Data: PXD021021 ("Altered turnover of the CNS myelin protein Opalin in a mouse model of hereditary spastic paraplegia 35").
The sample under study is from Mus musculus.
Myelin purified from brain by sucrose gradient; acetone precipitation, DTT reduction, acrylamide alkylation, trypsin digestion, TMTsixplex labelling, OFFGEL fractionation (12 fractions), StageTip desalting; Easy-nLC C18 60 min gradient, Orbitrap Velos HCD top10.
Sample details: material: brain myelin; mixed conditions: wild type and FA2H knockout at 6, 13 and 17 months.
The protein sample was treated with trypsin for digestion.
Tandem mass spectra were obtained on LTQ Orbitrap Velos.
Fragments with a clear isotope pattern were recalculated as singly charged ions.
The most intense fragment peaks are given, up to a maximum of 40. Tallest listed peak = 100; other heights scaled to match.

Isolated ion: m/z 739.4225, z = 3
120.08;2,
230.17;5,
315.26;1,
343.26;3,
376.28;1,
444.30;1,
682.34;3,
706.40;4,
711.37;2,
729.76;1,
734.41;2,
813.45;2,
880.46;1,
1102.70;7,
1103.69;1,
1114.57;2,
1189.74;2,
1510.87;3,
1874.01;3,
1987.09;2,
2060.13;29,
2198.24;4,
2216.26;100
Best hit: [+229.1629]-LTFDSSFSPNTGK[+229.1629]K[+229.1629]
Probability correct: 99%
Mods: a TMT 6/10/11-plex tag on the N-terminus, a TMT 6/10/11-plex tag on K13 and a TMT 6/10/11-plex tag on K14; Formula: C92[13C]12H165N20[15N]3O29; Monoisotopic mass: 2215.2457 Da; Explained intensity: 76%; Bonds covered: 8 of 13; From protein: Non-selective voltage-gated ion channel VDAC1 (Vdac1, Q60932); Protein's organism: Mus musculus; Measured neutral mass: 2215.246 Da; Order taken from the database: P9-K13
Annotated peaks: 120.08 [immonium F]; 230.17 [cleaved tag]; 315.26 [a1]; 343.26 [b1]; 376.28 [y1]; 444.30 [b2]; 706.40 [b4]; 813.45 [y11^2+]; 880.46 [b6]; 1102.70 [y6]; 1114.57 [b8]; 1189.74 [y7]; 1510.87 [y10]; 1874.01 [y13]; 2216.26 [prec]